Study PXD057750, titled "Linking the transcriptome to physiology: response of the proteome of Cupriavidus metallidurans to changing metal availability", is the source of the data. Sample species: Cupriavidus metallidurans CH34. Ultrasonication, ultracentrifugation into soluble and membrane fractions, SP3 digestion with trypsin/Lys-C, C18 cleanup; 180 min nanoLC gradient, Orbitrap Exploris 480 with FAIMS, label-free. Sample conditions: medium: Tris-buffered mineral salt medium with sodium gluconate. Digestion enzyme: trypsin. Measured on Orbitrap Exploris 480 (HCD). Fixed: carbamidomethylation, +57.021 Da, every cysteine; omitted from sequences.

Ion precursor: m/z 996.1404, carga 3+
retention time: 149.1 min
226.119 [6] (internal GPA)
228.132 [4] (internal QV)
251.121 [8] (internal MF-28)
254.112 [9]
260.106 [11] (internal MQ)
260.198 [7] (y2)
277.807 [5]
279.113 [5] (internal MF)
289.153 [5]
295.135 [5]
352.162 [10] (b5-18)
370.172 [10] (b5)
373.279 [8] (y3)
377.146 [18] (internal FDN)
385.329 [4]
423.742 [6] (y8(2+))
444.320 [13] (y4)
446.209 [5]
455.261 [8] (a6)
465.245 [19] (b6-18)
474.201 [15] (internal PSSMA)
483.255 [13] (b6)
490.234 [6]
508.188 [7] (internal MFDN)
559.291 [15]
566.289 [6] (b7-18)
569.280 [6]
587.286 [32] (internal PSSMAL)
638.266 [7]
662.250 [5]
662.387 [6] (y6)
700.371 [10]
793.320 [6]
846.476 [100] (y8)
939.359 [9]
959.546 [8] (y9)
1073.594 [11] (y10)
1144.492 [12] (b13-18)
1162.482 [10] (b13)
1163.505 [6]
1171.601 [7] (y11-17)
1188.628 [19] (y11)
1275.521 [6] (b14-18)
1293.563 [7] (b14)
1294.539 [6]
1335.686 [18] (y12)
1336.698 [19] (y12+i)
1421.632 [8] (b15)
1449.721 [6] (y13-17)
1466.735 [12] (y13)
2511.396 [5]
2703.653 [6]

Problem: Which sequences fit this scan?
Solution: GSGPALTDM[Oxidation]TGGTMQVMFDNLPSSMALIK (confidence 90%); or GSGPALTDMTGGTM[Oxidation]QVMFDNLPSSMALIK (confidence 5%)

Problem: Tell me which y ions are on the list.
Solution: y2, y3, y4, y6, y8, y9, y10, y11, y12 and y13.

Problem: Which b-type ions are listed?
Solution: b5, b6, b13, b14 and b15.